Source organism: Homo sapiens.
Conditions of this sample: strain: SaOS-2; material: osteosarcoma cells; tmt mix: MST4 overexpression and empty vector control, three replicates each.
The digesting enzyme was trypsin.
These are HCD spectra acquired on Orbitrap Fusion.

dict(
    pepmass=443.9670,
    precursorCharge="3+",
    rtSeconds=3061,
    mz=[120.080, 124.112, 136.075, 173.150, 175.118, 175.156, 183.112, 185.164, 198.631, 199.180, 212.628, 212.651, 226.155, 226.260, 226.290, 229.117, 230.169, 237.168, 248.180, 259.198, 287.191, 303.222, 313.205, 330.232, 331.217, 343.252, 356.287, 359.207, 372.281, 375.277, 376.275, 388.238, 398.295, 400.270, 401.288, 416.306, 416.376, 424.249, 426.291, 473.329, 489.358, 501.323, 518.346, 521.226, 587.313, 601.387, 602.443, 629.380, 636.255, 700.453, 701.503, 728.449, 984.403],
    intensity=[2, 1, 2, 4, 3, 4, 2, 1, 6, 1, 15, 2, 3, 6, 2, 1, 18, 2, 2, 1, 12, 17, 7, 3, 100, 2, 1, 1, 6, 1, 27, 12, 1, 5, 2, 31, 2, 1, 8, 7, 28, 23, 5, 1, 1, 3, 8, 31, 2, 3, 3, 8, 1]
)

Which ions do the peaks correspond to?
mz,ion
230.169,intact tag
303.222,a1
331.217,b1
376.275,y1
388.238,b2
473.329,a3
489.358,y2
501.323,b3
601.387,a4
602.443,y3
629.380,b4
700.453,a5
728.449,b5

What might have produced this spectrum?
(tmt)-TGIQVLLK(tmt) (prob. 0.99)

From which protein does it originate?
Clustered mitochondria protein homolog (CLUH, O75153), residues 937 to 944.

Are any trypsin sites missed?
No missed sites.